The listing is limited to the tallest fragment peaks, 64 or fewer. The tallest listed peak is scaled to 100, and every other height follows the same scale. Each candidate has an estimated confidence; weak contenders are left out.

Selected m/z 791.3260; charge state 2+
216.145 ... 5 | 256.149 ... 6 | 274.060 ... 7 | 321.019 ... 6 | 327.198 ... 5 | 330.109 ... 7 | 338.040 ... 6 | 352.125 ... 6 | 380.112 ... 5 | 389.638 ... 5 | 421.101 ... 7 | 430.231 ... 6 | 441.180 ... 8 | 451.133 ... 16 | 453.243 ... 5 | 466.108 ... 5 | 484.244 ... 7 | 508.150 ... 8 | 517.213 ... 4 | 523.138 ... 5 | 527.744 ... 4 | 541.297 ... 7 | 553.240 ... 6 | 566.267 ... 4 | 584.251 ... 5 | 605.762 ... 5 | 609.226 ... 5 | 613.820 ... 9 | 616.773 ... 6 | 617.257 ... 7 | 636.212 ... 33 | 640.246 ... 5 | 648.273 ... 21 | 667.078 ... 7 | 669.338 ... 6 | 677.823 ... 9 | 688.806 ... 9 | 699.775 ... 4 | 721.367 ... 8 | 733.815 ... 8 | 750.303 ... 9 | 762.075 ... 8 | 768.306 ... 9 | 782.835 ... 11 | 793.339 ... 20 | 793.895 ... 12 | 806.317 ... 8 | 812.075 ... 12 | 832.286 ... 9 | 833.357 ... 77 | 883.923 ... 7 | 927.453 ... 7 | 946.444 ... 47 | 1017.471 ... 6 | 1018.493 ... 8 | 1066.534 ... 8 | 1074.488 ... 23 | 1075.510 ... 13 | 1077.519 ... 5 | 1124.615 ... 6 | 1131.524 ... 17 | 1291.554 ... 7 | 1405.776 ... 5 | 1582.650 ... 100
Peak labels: 648.273 (y(5)+), 833.357 (y(7)+ +GQ), 946.444 (y(8)+ +L), 1017.471 (y(9)+ +A), 1074.488 (y(10)+ +G), 1131.524 (y(11)+ +G), 566.267 (y(11)++), 451.133 (b(3)+ +C(cys)DI), 508.150 (b(4)+ +G), 636.212 (b(6)+ +GA), 806.317 (b(8)+ +LG)
Top candidate: C(cys)DIGGALGQSC(cam)EPR, probability 0.85; another sequence or form, probability 0.15
Modified residues: cysteinylation on C1 and carbamidomethylation on C11; Elemental formula: C60H100N20O24S3; Mass error: -0.4 ppm; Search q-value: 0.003; Protein: Laminin subunit alpha-5 (LAMA5, O15230); Organism: Homo sapiens

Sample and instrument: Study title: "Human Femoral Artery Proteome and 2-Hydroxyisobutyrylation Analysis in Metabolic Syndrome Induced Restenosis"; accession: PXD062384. This one is from Homo sapiens. Digestion protease: trypsin. MS/MS acquired on timsTOF Pro. Fragment m/z values are singly charged equivalents where a charge could be assigned, and as recorded otherwise.